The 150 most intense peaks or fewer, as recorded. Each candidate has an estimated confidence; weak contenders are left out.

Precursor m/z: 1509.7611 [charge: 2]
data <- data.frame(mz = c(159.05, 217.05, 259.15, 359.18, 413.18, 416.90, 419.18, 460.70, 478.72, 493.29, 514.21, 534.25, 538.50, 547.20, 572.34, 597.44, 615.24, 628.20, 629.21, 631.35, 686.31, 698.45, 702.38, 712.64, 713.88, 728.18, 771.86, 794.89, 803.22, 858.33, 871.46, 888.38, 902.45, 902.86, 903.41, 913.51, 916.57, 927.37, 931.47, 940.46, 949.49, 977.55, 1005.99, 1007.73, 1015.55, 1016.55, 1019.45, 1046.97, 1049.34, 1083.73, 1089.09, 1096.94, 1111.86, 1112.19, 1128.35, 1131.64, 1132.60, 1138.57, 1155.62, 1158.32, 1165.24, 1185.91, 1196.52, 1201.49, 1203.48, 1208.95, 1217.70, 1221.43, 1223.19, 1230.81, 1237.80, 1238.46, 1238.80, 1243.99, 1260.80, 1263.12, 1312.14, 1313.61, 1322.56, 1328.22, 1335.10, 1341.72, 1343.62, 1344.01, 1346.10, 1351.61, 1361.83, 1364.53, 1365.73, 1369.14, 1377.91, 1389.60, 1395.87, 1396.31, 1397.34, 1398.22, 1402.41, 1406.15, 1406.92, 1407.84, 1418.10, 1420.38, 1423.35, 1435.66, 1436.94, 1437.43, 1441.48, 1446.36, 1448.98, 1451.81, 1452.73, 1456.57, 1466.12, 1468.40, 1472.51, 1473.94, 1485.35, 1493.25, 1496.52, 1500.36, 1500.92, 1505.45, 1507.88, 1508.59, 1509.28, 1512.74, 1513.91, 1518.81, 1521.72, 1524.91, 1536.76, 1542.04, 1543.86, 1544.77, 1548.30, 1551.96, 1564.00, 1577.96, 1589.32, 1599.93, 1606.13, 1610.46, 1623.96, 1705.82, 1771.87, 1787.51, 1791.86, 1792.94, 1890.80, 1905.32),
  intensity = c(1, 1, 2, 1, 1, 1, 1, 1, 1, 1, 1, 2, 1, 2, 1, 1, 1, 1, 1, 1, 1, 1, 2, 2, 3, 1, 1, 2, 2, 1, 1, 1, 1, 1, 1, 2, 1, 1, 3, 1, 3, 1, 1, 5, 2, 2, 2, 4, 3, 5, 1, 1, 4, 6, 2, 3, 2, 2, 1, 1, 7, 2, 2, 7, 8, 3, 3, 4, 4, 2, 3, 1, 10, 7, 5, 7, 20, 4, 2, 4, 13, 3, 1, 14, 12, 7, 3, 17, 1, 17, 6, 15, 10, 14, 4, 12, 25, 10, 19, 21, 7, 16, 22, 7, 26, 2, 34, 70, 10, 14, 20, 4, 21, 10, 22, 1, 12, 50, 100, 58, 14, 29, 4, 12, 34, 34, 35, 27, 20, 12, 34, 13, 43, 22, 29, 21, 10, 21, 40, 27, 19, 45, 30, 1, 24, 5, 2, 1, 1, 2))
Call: LTDDSDVGLVLVSDDITESINDELTALR (prob. 90%)
Explained intensity: 5% | Bonds covered: 8 of 27 | Measured neutral mass: 3017.508 Da | Residues the ladder does not order: L1-G8, L9-V10, L11-V12, S13-I16, S19-I20, N21-D22, E23-R28
Peak identities:
- 702.38: y6+
- 931.47: y8+ +ND
- 1131.64: y10+ +SI
- 1260.80: y11+ +E
- 1361.83: y12+ +T
- 1791.86: y16+
- 803.22: b8+
- 1015.55: b10+ +LV
- 1500.36: precursor-H2O++
- 1132.60: y10+ isotope
- 1792.94: y16+ isotope

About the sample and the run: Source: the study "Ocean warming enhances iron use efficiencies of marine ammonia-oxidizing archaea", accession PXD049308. Sampled organism(s): Nitrosopumilus maritimus SCM1. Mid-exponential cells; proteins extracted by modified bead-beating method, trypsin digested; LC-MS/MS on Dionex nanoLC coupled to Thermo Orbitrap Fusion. The sample: strain: SCM1; material: whole cells; medium: trace metal clean medium with 1 mM ammonia. The peptides result from digestion with trypsin. The data come from Orbitrap Fusion. Expect fragment mass errors of up to 0.5 m/z.